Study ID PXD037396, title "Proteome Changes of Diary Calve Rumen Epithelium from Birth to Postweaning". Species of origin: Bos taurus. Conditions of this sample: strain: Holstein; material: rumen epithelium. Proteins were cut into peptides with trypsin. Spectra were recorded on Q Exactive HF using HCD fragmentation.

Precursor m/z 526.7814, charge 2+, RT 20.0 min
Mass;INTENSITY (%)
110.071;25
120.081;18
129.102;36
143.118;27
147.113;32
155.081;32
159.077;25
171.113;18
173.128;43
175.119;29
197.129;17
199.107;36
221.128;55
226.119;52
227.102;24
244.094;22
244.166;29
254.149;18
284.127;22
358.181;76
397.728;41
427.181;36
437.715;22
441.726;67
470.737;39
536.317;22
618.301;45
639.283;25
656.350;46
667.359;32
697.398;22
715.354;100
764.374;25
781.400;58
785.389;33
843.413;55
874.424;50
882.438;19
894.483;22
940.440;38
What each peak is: 781.400 y6, 129.102 y1-H2O, 147.113 y1, 667.359 y5, 244.166 a3, 159.077 b2, 764.374 y6-NH3, 894.483 y7, 536.317 y4, 254.149 b3-H2O, 120.081 imm. F
Sequence: ASLNMFNKK - 0.99
Modifications: none; Calculated monoisotopic mass: 1051.5485 Da; Share of listed intensity explained: 22%; Bond coverage: 5 of 8; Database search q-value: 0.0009; Source protein: Hydroxymethylglutaryl-CoA synthase, mitochondrial (HMGCS2, Q2KIE6); Observed mass: 1051.548 Da